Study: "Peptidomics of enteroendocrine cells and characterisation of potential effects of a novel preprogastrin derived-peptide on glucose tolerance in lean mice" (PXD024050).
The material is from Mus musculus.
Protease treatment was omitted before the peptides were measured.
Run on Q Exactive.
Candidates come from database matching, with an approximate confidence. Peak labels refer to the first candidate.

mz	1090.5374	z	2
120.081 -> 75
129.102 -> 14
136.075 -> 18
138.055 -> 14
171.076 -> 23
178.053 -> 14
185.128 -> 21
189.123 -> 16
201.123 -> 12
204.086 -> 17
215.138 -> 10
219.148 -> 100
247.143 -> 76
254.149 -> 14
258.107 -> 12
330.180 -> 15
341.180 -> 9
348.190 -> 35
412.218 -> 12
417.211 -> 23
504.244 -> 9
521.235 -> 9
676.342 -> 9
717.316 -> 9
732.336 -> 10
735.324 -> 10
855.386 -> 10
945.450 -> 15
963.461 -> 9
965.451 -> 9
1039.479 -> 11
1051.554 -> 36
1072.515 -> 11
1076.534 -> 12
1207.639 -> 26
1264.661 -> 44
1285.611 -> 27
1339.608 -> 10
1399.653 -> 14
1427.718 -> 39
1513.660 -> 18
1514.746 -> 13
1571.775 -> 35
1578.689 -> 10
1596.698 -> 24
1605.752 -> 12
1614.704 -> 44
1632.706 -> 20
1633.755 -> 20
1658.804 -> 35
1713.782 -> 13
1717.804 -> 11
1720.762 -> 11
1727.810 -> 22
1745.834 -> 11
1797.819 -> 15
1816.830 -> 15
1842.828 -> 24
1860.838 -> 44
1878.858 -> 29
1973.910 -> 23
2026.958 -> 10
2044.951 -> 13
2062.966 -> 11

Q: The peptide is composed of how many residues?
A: It has 23 residues.

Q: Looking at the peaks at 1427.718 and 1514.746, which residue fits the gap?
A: A gap of 87.028 fits serine (S), residue mass 87.032.

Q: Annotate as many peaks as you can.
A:
189.123 → y2 +AV
1051.554 → y11
1207.639 → y13 +GV
1264.661 → y14 +G
1427.718 → y15 +Y
1514.746 → y16 +S
1571.775 → y17 +G
1658.804 → y18 +S
1745.834 → y19 +S
247.143 → b2 +FV
348.190 → b3 +T
1285.611 → b13
1399.653 → b15 +GG
1633.755 → b17 +SF
1878.858 → b20 +SGT
2062.966 → b22 +LA
330.180 → b3-H2O
417.211 → b4-H2O
504.244 → b5-H2O
735.324 → b8-H2O
1860.838 → b20-H2O
1973.910 → b21-H2O
2044.951 → b22-H2O
219.148 → a2
1605.752 → a17
185.128 → int LA
201.123 → int VT
215.138 → int TL
120.081 → immonium F
136.075 → immonium Y

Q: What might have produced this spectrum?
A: FVTSSSGSYGGVRGGSFSGTLAV - very high, 99%

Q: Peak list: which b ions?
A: b2, b3, b13, b15, b17, b20 and b22.

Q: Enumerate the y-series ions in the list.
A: y2, y11, y13, y14, y15, y16, y17, y18 and y19.

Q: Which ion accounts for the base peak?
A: The peak at m/z 219.148 comes from a2, that is, the first 2 residues (FV), charge 1+, minus CO.

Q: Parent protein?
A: Keratin, type I cytoskeletal 19 (Krt19, P19001), residues 52 to 74.